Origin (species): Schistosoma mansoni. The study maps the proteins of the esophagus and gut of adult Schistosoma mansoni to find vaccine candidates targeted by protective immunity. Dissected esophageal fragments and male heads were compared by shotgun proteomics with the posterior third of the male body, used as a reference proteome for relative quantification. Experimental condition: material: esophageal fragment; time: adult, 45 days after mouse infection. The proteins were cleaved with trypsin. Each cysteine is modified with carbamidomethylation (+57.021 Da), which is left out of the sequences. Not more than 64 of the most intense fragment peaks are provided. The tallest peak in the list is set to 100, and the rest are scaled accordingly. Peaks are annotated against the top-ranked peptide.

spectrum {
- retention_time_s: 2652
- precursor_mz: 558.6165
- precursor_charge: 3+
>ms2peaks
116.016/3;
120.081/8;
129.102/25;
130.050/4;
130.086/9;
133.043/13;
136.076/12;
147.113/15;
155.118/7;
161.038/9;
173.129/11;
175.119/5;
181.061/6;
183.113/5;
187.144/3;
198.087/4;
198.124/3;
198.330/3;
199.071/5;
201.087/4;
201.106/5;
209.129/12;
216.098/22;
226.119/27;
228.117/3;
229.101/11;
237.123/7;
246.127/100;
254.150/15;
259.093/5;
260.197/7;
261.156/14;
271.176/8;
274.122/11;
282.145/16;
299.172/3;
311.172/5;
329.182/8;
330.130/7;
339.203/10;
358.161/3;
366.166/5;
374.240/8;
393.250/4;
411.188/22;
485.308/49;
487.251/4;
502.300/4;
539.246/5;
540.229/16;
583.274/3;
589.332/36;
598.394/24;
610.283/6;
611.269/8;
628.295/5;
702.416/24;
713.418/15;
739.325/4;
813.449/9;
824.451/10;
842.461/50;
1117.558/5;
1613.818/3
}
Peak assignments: -
Candidate sequences: unassigned